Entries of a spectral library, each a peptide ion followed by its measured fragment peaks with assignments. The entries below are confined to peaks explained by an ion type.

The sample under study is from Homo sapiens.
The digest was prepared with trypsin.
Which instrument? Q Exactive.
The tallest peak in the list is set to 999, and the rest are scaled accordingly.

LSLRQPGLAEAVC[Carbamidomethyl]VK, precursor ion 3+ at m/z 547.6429
147.112 : 403 <y1> / 173.128 : 471 <a2> / 201.123 : 401 <b2> / 406.210 : 467 <y3> / 576.316 : 665 <y5>
705.363 : 571 <y6> / 752.438 : 872 <b7> / 776.393 : 999 <y7> / 865.520 : 375 <b8> / 1527.824 : 573 <y14>
P(correct): 0.99

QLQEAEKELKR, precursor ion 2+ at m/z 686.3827
175.119 : 342 <y1> / 214.154 : 189 <a2> / 224.136 : 87 <b2-H2O> / 416.296 : 112 <y3> / 677.380 : 999 <precursor-H2O^2>
802.477 : 158 <y6> / 873.507 : 278 <y7> / 1130.617 : 242 <y9>
P(correct): 0.99

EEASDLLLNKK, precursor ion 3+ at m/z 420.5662
147.112 : 999 <y1> / 231.097 : 558 <a2> / 241.081 : 433 <b2-H2O> / 389.249 : 406 <y3> / 501.300 : 235 <y9^2>
502.333 : 893 <y4> / 728.507 : 232 <y6> / 930.557 : 410 <y8>
P(correct): 0.99